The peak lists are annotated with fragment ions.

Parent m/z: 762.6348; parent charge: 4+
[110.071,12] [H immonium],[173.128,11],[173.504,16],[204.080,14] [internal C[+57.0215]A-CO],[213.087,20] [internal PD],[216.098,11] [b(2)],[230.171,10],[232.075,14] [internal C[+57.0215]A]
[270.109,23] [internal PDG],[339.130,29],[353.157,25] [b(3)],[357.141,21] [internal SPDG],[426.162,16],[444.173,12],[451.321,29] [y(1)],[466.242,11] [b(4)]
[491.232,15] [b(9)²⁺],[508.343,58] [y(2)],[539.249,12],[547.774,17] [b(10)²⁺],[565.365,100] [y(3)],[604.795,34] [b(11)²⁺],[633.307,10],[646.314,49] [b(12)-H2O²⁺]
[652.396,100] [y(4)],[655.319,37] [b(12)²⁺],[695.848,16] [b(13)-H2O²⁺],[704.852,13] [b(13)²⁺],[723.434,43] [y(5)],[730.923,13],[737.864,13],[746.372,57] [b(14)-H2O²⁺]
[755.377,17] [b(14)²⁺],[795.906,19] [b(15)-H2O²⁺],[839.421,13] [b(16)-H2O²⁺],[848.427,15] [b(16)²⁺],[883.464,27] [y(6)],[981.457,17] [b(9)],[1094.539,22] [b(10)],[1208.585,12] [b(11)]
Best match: TNHIGHTGYLNTVTVSPDGSLC[+57.0215]ASGGK[+304.2071]
Estimated probability: 99%
Theoretical neutral mass: 3046.5103 Da; Precursor mass error: -0.1 ppm; Matched intensity: 86%; Protein's organism: Mus musculus; Neutral mass: 3046.510 Da; Residues whose order the peaks leave open: T1-N2, G5-Y9, V15-S16, P17-L21

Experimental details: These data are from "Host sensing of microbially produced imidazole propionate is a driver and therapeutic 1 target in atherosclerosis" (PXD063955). Sample: Mus musculus. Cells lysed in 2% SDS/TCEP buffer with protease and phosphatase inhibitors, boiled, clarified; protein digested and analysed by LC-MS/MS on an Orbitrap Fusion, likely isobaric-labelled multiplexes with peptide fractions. Proteolytic enzyme: trypsin. The instrument in this experiment was Orbitrap Fusion; ions were fragmented by HCD.